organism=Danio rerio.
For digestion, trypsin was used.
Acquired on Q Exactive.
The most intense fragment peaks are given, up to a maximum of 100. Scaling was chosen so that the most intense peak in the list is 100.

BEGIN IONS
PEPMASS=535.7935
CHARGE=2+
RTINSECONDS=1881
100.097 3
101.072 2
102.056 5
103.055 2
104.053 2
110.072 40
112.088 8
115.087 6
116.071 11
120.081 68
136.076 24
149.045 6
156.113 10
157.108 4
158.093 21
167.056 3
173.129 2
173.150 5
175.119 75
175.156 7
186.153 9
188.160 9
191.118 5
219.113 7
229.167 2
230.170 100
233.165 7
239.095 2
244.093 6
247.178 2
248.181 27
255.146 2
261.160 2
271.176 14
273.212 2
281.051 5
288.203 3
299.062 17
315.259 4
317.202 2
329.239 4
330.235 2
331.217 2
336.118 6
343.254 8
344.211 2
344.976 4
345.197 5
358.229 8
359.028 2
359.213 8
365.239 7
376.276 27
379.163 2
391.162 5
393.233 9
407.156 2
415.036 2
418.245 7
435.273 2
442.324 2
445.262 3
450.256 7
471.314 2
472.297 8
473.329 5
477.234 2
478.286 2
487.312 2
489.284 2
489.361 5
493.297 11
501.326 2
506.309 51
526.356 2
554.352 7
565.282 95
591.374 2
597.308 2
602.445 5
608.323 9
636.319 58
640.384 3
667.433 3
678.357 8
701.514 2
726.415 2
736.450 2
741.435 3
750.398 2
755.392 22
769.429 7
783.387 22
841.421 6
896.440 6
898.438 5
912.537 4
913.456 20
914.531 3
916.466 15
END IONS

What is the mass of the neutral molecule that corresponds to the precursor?
1069.572 Da; that is (m/z − 1.00728) times 2.

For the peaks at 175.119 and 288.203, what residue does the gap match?
The separation is 113.084, consistent with leucine or isoleucine (L/I) at residue mass 113.084.

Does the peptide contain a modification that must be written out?
Yes. On the peptide: a TMT 6/10/11-plex tag on the N-terminus.

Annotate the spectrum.
175.119 [y1 +R], 288.203 [y2 +L], 435.273 [y3 +F], 506.309 [y4 +A], 678.357 [y6 +GD], 393.233 [b1 +[TMT6plex]-Y], 450.256 [b2 +G], 565.282 [b3 +D], 636.319 [b4 +A], 783.387 [b5 +F], 157.108 [y1-H2O], 158.093 [y1-NH3], 271.176 [y2-NH3], 418.245 [y3-NH3], 489.284 [y4-NH3], 365.239 [a1], 608.323 [a4], 755.392 [a5], 191.118 [int AF-CO], 219.113 [int AF], 233.165 [int FL-CO], 244.093 [int GDA], 261.160 [int FL], 391.162 [int GDAF], 112.088 [imm(R-NH3)], 120.081 [imm(F)], 136.076 [imm(Y)], 230.170 [cleaved tag]

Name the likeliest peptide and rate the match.
[TMT6plex]-YGDAFLR
Estimated confidence: confident, 99%

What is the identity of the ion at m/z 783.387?
m/z 783.387 corresponds to b5, i.e. the first 5 residues (YGDAF), charge 1+.

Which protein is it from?
U6 snRNA-associated Sm-like protein LSm6 (lsm6, A0A8M2B6V1), residues 70 to 76.

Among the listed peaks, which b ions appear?
b1, b2, b3, b4 and b5.

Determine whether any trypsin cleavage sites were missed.
Count: 0.